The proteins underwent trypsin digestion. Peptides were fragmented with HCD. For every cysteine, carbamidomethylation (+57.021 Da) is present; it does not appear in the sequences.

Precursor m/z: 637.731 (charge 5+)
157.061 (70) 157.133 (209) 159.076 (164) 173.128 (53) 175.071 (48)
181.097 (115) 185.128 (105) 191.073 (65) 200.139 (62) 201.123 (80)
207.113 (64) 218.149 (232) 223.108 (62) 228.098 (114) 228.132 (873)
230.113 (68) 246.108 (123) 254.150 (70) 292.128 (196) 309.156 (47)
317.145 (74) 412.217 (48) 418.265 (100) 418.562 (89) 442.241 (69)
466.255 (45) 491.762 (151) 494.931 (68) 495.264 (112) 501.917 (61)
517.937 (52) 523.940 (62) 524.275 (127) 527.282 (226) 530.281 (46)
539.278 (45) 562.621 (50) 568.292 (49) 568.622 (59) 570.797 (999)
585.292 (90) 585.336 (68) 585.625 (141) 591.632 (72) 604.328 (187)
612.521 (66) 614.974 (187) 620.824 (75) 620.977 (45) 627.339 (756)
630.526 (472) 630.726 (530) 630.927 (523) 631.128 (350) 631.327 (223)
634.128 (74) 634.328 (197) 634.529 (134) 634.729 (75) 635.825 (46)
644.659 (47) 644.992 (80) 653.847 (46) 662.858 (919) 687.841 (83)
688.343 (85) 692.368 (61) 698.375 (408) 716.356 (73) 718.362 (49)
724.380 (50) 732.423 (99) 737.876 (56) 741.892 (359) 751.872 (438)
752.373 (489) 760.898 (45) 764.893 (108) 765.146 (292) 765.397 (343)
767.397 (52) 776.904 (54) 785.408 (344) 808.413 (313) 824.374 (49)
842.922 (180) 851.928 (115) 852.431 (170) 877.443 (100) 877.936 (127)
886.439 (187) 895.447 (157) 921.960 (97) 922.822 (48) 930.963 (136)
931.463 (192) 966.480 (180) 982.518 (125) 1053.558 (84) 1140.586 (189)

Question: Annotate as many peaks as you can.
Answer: 218.15 = y2 +AK, 418.27 = y4 +TV, 604.33 = y6 +AD, 732.42 = y7 +K, 982.52 = y9 +SY, 491.76 = y9 2+, 1053.56 = y10 +A, 527.28 = y10 2+, 1140.59 = y11 +S, 570.80 = y11 2+, 627.34 = y12 2+ +L, 418.56 = y12 3+, 662.86 = y13 2+ +A, 442.24 = y13 3+, 698.38 = y14 2+ +A, 741.89 = y15 2+ +S, 494.93 = y15 3+, 785.41 = y16 2+ +S, 523.94 = y16 3+, 292.13 = b3 +GAY, 716.36 = b12 2+, 751.87 = b13 2+ +A, 808.41 = b14 2+ +I, 539.28 = b14 3+, 851.93 = b15 2+ +S, 568.29 = b15 3+, 895.45 = b16 2+ +S, 930.96 = b17 2+ +A, 620.98 = b17 3+, 966.48 = b18 2+ +A, 644.66 = b18 3+, 200.14 = y2-H2O, 201.12 = y2-NH3, 653.85 = y13-H2O 2+, 842.92 = b15-H2O 2+, 886.44 = b16-H2O 2+, 921.96 = b17-H2O 2+, 634.13 = precursor-H2O 5+, 634.33 = precursor-NH3 5+, 157.06 = internal-SS-H2O, 157.13 = internal-AI-CO, 159.08 = internal-SA, 175.07 = internal-SS, 185.13 = internal-AI, 228.10 = internal-SSA-H2O, 230.11 = internal-SAA, 246.11 = internal-SSA, 317.15 = internal-SSAA, 495.26 = y15 3+ 13C, 568.62 = b15 3+ 13C, 634.53 = precursor-NH3 5+ 13C, 634.73 = precursor-NH3 5+ 13C2, 644.99 = b18 3+ 13C, 752.37 = b13 2+ 13C, 852.43 = b15 2+ 13C, 931.46 = b17 2+ 13C

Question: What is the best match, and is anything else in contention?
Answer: GAYQNNEIKHIYAISSAALSASYKADTVAK
Confidence: almost certain, 99%

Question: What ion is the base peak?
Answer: m/z 570.797: y11 2+, the last 11 residues (SASYKADTVAK), charge 2+.